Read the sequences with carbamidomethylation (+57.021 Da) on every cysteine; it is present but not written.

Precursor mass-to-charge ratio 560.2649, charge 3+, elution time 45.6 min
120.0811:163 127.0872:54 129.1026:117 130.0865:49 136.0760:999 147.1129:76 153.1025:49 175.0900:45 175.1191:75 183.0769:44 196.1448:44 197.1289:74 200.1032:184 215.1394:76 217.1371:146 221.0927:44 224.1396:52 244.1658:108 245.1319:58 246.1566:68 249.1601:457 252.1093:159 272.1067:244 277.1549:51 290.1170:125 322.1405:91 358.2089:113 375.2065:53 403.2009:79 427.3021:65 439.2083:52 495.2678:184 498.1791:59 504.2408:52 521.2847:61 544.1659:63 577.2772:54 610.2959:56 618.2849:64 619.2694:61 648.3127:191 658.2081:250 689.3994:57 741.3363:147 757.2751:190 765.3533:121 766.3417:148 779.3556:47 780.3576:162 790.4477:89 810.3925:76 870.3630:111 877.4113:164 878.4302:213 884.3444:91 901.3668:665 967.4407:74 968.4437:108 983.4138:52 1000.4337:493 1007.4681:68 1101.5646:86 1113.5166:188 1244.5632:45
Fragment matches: 136.08 Imm-Y, 901.37 y7, 1000.43 y8, 249.16 a2, 272.11 internal GTM-H2O, 1113.52 y9, 495.27 y4, 252.11 internal HN, 741.34 y6, 217.14 internal ML-CO, 290.12 internal GTM, 129.10 y1-H2O, 358.21 y3, 244.17 y2, 884.34 y7-NH3, 322.14 internal YGT, 403.20 internal GTML, 147.11 y1, 544.17 internal CMDH, 498.18 internal MDHN, 245.13 internal ML, 610.30 y5, 983.41 y8-NH3, 277.15 b2, 130.09 y1-NH3, 1244.56 y10, 221.09 internal YG
Possible peptides:
- LYGTMLVCMDHNPK, very strong
Modifications: only the fixed ones; Precursor mass error: +3.1 ppm; Order not fixed by the main ion series: L1-Y2, G3-T4

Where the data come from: Sample conditions: organism: Treponema phagedenis; material: cell pellet. Proteins were proteolysed with trypsin. Acquisition was done on Q Exactive.